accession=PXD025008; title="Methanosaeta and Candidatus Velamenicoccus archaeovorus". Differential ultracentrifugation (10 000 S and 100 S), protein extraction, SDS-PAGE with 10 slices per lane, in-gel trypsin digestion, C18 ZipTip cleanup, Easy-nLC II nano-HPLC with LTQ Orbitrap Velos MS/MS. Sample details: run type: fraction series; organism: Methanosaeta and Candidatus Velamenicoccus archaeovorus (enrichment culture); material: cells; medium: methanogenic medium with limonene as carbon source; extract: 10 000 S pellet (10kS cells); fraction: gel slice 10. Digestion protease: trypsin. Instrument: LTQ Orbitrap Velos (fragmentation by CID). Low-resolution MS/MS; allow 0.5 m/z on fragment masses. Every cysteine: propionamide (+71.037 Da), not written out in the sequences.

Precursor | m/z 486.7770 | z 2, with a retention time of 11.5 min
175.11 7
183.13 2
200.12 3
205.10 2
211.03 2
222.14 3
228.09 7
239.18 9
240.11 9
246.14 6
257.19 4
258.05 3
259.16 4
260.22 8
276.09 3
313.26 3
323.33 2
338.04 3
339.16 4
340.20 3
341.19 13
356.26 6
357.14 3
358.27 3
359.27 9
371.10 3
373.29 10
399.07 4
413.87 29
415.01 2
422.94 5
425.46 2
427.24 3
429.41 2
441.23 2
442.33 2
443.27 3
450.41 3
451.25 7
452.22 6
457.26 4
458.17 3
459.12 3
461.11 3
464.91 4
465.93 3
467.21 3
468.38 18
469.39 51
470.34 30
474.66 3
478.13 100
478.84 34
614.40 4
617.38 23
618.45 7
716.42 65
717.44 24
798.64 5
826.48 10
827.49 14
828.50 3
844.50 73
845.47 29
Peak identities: y1 +R 175.11 | y2 +A 246.14 | y3 +I 359.27 | y5 +EE 617.38 | y6 +V 716.42 | y7 +Q 844.50 | b2 +KQ 257.19 | b3 +V 356.26 | b5 +EE 614.40 | y3-H2O 341.19 | y7-H2O 826.48 | y7-NH3 827.49 | y7-H2O²⁺ 413.87 | b2-H2O 239.18 | b2-NH3 240.11 | b3-NH3 339.16 | b4-H2O 467.21 | a4 457.26 | parent-H2O²⁺ 478.13 | y5 iso1 618.45 | y6 iso1 717.44 | y7-NH3 iso1 828.50 | y7 iso1 845.47
Best hit: KQVEEIAR
Assignment confidence: 0.99
Competing matches: n/a
Modifications: none
Molecular formula: C41H73N13O14
Calculated mass: 971.5400 Da
Error: -0.6 ppm
Bonds covered: 6 of 7
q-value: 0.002
Neutral mass: 971.539 Da